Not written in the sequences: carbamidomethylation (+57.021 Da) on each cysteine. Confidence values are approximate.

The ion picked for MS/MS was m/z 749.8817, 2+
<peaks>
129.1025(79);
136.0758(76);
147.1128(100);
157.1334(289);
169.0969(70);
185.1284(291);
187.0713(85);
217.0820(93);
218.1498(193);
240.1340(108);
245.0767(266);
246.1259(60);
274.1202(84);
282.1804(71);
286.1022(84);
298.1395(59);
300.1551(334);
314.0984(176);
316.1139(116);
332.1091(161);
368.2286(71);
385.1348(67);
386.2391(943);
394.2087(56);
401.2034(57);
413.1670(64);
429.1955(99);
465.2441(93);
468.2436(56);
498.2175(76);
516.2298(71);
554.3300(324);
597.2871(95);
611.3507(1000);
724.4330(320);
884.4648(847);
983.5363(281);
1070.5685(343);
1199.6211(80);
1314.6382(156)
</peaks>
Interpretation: LADESVCIGPAPAAK
Match confidence: high
Other possibilities: nothing close
Modifications: only the fixed ones
Calculated monoisotopic mass: 1497.7497 Da
Bonds covered: 11 of 14
Protein: Biotin carboxylase (CCNA_01961, A0A0H3CAS3)
Observed mass: 1497.749 Da
Order not shown by the fragments: L1-A2, P10-A11, P12-A13
Identified fragments:
<peaks>
129.1025(79) <y1-H2O>;
136.0758(76) <?>;
147.1128(100) <y1>;
157.1334(289) <a2>;
169.0969(70) <int PA>;
185.1284(291) <b2>;
187.0713(85) <int AD>;
217.0820(93) <int ES>;
218.1498(193) <y2>;
240.1340(108) <int APA>;
245.0767(266) <int DE>;
246.1259(60) <int CI-CO>;
274.1202(84) <int CI>;
282.1804(71) <?>;
286.1022(84) <?>;
298.1395(59) <?>;
300.1551(334) <b3>;
314.0984(176) <int DES-H2O>;
316.1139(116) <int ADE>;
332.1091(161) <int DES>;
368.2286(71) <y4-H2O>;
385.1348(67) <?>;
386.2391(943) <y4>;
394.2087(56) <?>;
401.2034(57) <a4>;
413.1670(64) <?>;
429.1955(99) <b4>;
465.2441(93) <?>;
468.2436(56) <?>;
498.2175(76) <b5-H2O>;
516.2298(71) <b5>;
554.3300(324) <y6>;
597.2871(95) <b6-H2O>;
611.3507(1000) <y7>;
724.4330(320) <y8>;
884.4648(847) <y9>;
983.5363(281) <y10>;
1070.5685(343) <y11>;
1199.6211(80) <?>;
1314.6382(156) <y13>
</peaks>

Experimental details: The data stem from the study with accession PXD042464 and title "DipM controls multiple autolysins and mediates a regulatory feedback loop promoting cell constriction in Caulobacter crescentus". Material from Caulobacter vibrioides was analysed. Experimental condition: strain: NA1000 derivative; material: cells; extract: anti-FLAG co-immunoprecipitation after formaldehyde crosslinking. Digestion: trypsin. Instrument: Q Exactive Plus (fragmentation by HCD).